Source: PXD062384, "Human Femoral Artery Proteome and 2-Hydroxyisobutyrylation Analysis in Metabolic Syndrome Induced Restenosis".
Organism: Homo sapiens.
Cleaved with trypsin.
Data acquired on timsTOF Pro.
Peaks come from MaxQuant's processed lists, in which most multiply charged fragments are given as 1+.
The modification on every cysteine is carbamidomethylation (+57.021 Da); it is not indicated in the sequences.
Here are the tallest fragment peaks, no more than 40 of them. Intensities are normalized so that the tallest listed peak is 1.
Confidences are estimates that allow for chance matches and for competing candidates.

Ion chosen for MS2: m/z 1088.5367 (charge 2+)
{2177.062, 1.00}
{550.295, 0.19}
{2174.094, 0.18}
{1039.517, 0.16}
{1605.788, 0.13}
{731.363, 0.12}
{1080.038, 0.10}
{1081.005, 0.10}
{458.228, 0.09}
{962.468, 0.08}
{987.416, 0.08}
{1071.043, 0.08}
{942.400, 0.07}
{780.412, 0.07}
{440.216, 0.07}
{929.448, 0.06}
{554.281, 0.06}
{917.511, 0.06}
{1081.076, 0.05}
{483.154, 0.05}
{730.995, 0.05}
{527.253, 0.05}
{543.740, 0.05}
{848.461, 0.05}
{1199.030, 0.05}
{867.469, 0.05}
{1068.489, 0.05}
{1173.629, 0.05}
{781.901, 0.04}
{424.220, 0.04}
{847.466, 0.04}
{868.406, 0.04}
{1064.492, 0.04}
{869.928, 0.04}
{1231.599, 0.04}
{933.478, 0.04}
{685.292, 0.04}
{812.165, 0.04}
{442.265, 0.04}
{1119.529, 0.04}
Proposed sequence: LLSQEPSN[+0.9840]GISSDPTVFLDR
Estimated confidence: 45%
Alternatives: n/a
Observed mass: 2175.059 Da
Fragment annotation:
550.295  y4
1605.788  y15
1080.038  prec-NH3++
554.281  b5-NH3
847.466  y7
442.265  b4
1119.529  y10-NH3